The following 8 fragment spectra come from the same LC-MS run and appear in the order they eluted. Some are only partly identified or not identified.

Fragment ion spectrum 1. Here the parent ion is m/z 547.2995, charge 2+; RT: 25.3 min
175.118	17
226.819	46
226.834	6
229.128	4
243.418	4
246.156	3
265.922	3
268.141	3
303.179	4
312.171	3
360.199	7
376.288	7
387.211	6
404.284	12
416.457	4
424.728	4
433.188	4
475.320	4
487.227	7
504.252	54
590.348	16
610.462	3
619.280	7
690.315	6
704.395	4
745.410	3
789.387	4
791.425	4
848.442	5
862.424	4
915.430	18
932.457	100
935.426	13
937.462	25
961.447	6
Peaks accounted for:
ion	m/z
y1 +R	175.118
y2 +A	246.156
y3 +G	303.179
y5 +NS	504.252
y6 +D	619.280
y7 +A	690.315
b1 +[TMTpro]-V	404.284
b2 +A	475.320
b3 +D	590.348
b4 +N	704.395
b5 +S	791.425
b6 +G	848.442
y2-NH3	229.128
y5-NH3	487.227
a1	376.288
Plausible peptides: {"[TMTpro]-VADNSGAR": 0.99}
Error: -0.3 ppm; Specificity: one end was not made by the enzyme; Order not shown by the fragments: none

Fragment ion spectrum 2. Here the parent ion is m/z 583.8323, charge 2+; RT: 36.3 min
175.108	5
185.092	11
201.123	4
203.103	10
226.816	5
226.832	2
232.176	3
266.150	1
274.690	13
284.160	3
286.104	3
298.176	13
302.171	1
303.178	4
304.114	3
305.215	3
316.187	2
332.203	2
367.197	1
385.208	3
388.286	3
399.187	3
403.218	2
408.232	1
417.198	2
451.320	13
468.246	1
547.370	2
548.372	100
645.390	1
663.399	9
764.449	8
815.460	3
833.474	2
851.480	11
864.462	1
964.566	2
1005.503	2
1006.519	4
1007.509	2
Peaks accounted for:
ion	m/z
y1 +K[TMTpro]	451.320
y2 +P	548.372
y3 +D	663.399
y4 +T	764.449
y5 +S	851.480
y6 +L	964.566
b2 +TT	203.103
b3 +L	316.187
b4 +S	403.218
y3-H2O	645.390
y5-H2O	833.474
b2-H2O	185.092
b3-H2O	298.176
b4-H2O	385.208
a2	175.108
int LS	201.123
int TLS-H2O	284.160
int STD-H2O	286.104
int TLS	302.171
int STD	304.114
int LSTD	417.198
cleaved tag	305.215
Plausible peptides: {"TTLSTDPK[TMTpro]": 0.99}
Error: -1.3 ppm; Order not shown by the fragments: none

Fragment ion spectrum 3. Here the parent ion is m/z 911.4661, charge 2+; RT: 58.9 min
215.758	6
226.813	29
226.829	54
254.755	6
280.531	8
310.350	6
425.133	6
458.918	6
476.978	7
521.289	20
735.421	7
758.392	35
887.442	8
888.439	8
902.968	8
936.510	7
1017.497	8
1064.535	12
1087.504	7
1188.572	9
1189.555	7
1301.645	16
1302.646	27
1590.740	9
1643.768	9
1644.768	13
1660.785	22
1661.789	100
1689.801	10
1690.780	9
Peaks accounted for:
ion	m/z
y6	758.392
y7 +E	887.442
y9 +AQ[Deamidated]	1087.504
y10 +T	1188.572
y11 +L	1301.645
b2 +[TMTpro]-TD	521.289
b4 +LT	735.421
b7 +AQ[Deamidated]E	1064.535
prec-NH3^2	902.968
y7 iso1	888.439
Plausible peptides: {"[TMTpro]-TDLTAQ[Deamidated]EPAWQTR": 0.75, "something unlisted": 0.25}

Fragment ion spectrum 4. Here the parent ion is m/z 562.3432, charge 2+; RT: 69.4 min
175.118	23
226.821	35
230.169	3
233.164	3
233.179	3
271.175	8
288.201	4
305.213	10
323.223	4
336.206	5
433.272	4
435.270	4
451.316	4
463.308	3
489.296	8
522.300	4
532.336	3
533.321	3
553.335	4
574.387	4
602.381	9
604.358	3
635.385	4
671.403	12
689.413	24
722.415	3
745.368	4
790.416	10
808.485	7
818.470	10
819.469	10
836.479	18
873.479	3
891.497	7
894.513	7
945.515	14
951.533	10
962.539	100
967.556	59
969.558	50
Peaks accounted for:
ion	m/z
y1 +R	175.118
y2 +I	288.201
y3 +F	435.270
y4 +S	522.300
y5 +L	635.385
y6 +S	722.415
b2 +[TMTpro]-PS	489.296
b3 +L	602.381
b4 +S	689.413
b5 +F	836.479
y2-NH3	271.175
b4-H2O	671.403
b5-H2O	818.470
a3	574.387
a5	808.485
prec-H2O^2	553.335
cleaved tag	305.213
b5-H2O iso1	819.469
Plausible peptides: {"[TMTpro]-PSLSFIR": 0.99}
Error: -0.3 ppm; Protein match: Penicillin-binding protein 1B (mrcB, Q6MI27); Order not shown by the fragments: none

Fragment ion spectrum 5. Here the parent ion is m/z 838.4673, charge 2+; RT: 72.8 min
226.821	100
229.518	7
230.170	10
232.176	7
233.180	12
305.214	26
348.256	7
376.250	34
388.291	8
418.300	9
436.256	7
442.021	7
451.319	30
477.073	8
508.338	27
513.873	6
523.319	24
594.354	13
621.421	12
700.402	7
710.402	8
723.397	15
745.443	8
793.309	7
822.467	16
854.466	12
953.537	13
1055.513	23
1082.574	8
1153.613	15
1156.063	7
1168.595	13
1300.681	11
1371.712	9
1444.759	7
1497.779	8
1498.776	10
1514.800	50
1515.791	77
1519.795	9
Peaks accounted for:
ion	m/z
y1 +K[TMTpro]	451.319
y2 +G	508.338
y3 +L	621.421
y5 +NW[Dioxidation]	953.537
y6 +E	1082.574
y7 +A	1153.613
y8 +F	1300.681
b1 +[TMTpro]-A	376.250
b2 +F	523.319
b3 +A	594.354
b4 +E	723.397
b6 +NW[Dioxidation]	1055.513
b7 +L	1168.595
y4-NH3	822.467
a1	348.256
cleaved tag	305.214
Plausible peptides: {"[TMTpro]-AFAENW[Dioxidation]LGK[TMTpro]": 0.90}
Error: -1.6 ppm; Order not shown by the fragments: N5-W6

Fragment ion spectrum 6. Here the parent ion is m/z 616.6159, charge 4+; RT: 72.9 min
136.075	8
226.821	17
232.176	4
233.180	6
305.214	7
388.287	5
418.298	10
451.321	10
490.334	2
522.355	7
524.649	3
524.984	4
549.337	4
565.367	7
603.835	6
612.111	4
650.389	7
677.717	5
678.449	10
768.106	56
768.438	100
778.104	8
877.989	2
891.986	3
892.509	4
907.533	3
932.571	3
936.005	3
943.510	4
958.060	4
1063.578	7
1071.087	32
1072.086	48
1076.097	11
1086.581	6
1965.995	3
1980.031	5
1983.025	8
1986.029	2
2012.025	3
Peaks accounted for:
ion	m/z
y1 +K[TMTpro]	451.321
y2 +A	522.355
y9^3	524.649
y11^2 +LE	907.533
y12^2 +T	958.060
b1 +[TMTpro]-L	418.298
b2 +M	549.337
b3 +T	650.389
b5 +LE	892.509
prec-H2O^4	612.111
cleaved tag	305.214
y9^3 iso1	524.984
Plausible peptides: {"[TMTpro]-LMTLEQGK[TMTpro]PLAEAK[TMTpro] + a sodium ion in place of a proton (+21.982 Da) (site open)": 0.40, "something unlisted": 0.60}

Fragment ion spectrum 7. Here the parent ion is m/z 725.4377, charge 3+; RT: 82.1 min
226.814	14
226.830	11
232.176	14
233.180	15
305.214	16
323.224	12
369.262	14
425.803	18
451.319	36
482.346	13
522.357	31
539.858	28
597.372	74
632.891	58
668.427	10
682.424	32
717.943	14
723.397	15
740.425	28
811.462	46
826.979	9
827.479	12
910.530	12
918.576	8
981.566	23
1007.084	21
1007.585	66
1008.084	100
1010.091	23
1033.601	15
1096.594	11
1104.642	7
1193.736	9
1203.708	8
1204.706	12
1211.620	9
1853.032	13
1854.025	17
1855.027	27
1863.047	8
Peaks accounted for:
ion	m/z
y1 +K[TMTpro]	451.319
y2 +A	522.357
y3 +W[Dioxidation]	740.425
y4 +A	811.462
y5 +V	910.530
y6 +A	981.566
y7 +D	1096.594
y8 +D	1211.620
b1^2 +[TMTpro]-K[TMTpro]	369.262
b2^2 +L	425.803
b3^2 +I	482.346
b4^2 +D	539.858
b5 +D	1193.736
b5^2	597.372
b6^2 +A	632.891
b7^2 +V	682.424
b8^2 +A	717.943
b9^2 +W[Dioxidation]	826.979
y3-NH3	723.397
cleaved tag	305.214
b9^2 iso1	827.479
Plausible peptides: {"[TMTpro]-K[TMTpro]LIDDAVAW[Dioxidation]AK[TMTpro]": 0.90}
Error: -0.7 ppm; Order not shown by the fragments: none

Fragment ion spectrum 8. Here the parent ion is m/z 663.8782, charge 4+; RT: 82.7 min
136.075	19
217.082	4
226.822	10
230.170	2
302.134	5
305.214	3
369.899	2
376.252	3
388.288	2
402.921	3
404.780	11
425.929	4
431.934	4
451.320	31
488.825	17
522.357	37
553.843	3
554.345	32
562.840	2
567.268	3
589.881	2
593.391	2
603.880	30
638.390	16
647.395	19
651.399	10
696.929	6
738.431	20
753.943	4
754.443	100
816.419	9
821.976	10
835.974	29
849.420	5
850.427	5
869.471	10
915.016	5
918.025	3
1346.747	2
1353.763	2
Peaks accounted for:
ion	m/z
y1 +K[TMTpro]	451.320
y2 +A	522.357
y3 +E	651.399
y4 +S	738.431
y5 +M	869.471
b1 +[TMTpro]-A	376.252
b2^2 +K[TMTpro]	404.780
b4^2 +PA	488.825
b5^2 +M	554.345
b6^2 +V	603.880
b7^2 +S	647.395
b8^2 +V	696.929
b9^2 +D	754.443
b10^2 +Y	835.974
b7-H2O^2	638.390
int SE	217.082
int SVD	302.134
imm Y	136.075
cleaved tag	305.214
Plausible peptides: {"[TMTpro]-AK[TMTpro]PAMVSVDYLMSEAK[TMTpro]": 0.99}
Error: -0.4 ppm; Protein match: Porin (Bd0459, Q6MQK7); Specificity: one end was not made by the enzyme; Order not shown by the fragments: P3-A4

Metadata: The peptides come from proteins digested with trypsin. Data acquired on Orbitrap Fusion Lumos.